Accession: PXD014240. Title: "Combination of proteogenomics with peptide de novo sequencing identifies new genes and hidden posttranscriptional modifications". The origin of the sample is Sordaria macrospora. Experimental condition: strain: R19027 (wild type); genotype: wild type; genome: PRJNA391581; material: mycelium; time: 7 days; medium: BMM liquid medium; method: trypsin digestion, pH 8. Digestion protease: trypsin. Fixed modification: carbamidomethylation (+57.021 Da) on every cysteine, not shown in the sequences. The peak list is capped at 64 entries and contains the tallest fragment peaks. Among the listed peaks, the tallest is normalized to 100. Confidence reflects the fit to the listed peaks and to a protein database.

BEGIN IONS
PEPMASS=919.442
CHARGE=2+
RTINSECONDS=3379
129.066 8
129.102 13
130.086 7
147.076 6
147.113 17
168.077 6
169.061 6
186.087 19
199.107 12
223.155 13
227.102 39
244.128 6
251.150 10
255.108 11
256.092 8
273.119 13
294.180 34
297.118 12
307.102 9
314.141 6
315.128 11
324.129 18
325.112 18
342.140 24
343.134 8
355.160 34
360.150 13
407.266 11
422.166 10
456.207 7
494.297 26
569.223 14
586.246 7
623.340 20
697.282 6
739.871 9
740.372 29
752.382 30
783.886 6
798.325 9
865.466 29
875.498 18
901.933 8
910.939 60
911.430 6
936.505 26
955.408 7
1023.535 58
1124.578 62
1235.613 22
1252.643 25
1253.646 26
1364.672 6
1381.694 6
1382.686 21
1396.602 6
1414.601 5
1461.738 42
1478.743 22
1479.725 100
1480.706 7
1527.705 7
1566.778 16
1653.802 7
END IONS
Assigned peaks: {"y1-H2O": 129.102, "y1-NH3": 130.086, "y1": 147.113, "b2-H2O": 168.077, "b2-NH3": 169.061, "b2": 186.087, "internal-PE-CO": 199.107, "internal-PE": 227.102, "b3-H2O": 255.108, "b3-NH3": 256.092, "b3": 273.119, "y2": 294.180, "b4-H2O": 342.140, "internal-PEQ": 355.160, "b4": 360.150, "y3": 407.266, "internal-PEQT": 456.207, "y4": 494.297, "b6-NH3": 569.223, "b6": 586.246, "y5": 623.340, "b7-NH3": 697.282, "y13^2": 739.871, "y6": 752.382, "b8-NH3": 798.325, "y7": 865.466, "y8": 936.505, "b10-H2O": 955.408, "y9": 1023.535, "y10": 1124.578, "y11-NH3": 1235.613, "y11": 1252.643, "y11+i": 1253.646, "y12": 1381.694, "b14-NH3": 1414.601, "y13": 1478.743}
Match: QGSSPEQTSALEESLFK (0.99)
Chemical formula: C78H124N20O31; Intensity explained: 59%; Backbone bonds with an ion: 15 of 16; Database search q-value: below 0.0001; Species: Sordaria macrospora; Neutral mass: 1836.869 Da; Residues whose order the peaks leave open: Q1-G2